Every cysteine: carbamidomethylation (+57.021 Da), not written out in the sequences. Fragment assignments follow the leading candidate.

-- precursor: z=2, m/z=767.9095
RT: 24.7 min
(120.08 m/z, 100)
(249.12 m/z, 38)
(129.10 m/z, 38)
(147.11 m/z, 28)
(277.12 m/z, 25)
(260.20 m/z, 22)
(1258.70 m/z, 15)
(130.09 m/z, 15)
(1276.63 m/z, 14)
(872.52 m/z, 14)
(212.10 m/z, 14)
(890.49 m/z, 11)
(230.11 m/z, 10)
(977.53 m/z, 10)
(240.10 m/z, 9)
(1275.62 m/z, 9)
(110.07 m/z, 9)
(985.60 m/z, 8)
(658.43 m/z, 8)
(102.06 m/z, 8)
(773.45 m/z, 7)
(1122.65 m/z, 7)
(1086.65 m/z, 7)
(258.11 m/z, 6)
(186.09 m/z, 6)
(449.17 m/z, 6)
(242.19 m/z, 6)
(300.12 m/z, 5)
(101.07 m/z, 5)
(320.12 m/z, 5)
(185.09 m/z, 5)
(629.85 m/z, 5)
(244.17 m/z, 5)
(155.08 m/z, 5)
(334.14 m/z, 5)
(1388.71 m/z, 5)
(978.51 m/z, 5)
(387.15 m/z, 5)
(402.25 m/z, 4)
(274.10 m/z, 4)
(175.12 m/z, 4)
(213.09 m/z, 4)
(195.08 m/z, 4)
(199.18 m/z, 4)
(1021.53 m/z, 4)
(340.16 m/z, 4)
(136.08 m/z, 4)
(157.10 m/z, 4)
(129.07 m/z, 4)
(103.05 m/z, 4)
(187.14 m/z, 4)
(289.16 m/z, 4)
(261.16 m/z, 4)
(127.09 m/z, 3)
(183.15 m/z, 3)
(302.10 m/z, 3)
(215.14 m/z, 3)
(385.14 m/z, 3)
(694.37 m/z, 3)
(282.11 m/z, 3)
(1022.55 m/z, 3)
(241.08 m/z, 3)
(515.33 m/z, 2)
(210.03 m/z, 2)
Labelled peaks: {"120.08": "imm. F", "249.12": "a2", "129.10": "y1-H2O", "147.11": "y1", "277.12": "b2", "260.20": "y2", "1258.70": "y11", "130.09": "y1-NH3", "1276.63": "b11 13C", "872.52": "y7", "1275.62": "b11", "985.60": "y8", "658.43": "y5", "102.06": "imm. E", "773.45": "y6", "1086.65": "y9", "449.17": "b4", "242.19": "y2-H2O", "629.85": "y11 2+", "334.14": "b3", "1388.71": "b12", "274.10": "GDT internal", "187.14": "TL-CO internal", "302.10": "EGD internal", "215.14": "TL internal", "694.37": "y12 2+"}
Best match: FEGDTLVN[+0.9840]RIELK (0.99)
Molecular formula: C68H111N17O23
Monoisotopic mass: 1533.8039 Da
Backbone bonds with an ion: 10 of 12
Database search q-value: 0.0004
From protein: Green fluorescent protein (GFP, P42212)
Protein positions: 114-126
Taxon: Aequorea victoria
Neutral mass: 1533.804 Da
Order not fixed by the main ion series: R9-E11

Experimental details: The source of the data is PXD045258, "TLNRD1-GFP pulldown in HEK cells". This one is from Homo sapiens. The sample: strain: HEK293T; material: cell lysate; genotype: transient expression of GFP; treatment: GFP bait (control); medium: DMEM with 10% fetal bovine serum; extract: GFP-Trap pulldown. The sample was digested using trypsin. These are HCD spectra acquired on Orbitrap Fusion Lumos.